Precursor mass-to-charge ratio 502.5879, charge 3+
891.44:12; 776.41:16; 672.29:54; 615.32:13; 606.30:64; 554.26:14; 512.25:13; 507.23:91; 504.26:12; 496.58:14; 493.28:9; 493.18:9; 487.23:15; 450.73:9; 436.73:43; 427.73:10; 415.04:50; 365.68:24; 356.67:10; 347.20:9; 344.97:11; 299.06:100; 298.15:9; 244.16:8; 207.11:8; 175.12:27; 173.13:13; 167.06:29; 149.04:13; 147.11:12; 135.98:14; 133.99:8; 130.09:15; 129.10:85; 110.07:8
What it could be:
- GRDASKDGLVC[+57.0215]TAR [secure, 99%]
Chemical formula: C59H104N22O22S
Matched intensity: 36%
Backbone bonds with an ion: 7 of 13
Source protein: Delta(24)-sterol reductase (DIM, Q39085)
Neutral mass: 1504.742 Da
Fragment matches: 175.12 (y1), 347.20 (y3), 356.67 (b7-H2O 2+), 365.68 (b7 2+), 450.73 (b9 2+), 487.23 (b5), 496.58 (p-H2O 3+), 507.23 (y4), 606.30 (y5), 615.32 (b6), 776.41 (y7), 891.44 (y8)

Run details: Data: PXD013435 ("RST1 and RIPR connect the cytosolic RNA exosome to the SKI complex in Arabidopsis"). organism=Arabidopsis thaliana. Conditions of this sample: strain: Col-0; material: flower buds. Digestion was done with trypsin. Instrument of acquisition: Q Exactive.